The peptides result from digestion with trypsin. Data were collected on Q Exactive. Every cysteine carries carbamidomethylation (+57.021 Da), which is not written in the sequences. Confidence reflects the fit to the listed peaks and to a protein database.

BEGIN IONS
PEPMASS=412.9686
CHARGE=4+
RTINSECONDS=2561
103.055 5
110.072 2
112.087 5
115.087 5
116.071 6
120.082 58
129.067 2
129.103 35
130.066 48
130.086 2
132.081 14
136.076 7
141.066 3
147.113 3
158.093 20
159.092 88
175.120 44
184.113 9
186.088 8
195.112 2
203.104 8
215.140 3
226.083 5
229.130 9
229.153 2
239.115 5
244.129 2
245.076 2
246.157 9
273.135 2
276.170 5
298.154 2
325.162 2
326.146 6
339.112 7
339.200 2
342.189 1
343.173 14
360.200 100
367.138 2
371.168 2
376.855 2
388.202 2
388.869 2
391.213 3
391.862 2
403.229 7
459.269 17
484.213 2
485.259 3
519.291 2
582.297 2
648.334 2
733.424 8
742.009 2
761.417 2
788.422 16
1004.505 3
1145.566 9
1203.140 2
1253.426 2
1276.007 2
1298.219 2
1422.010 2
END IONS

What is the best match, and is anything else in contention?
FKKDEIENWVNAR, 0.98

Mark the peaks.
360.200: y3; 159.092: imm(W); 120.082: imm(F); 175.120: y1; 158.093: y1-17; 459.269: y4; 343.173: y3-17; 229.130: y2-17; 246.157: y2; 733.424: a6; 186.088: int. NA; 276.170: b2; 112.087: imm(R-17); 1004.505: b8; 245.076: int. DE; 519.291: b4; 648.334: b5; 761.417: b6; 244.129: int. KD; 342.189: y3-18

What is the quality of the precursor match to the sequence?
Expected m/z 412.9665; deviation +5.1 ppm.

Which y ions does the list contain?
y1, y2, y3 and y4.

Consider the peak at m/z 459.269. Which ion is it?
The ion observed at m/z 459.269 is y4. It represents the last 4 residues (VNAR), charge 1+.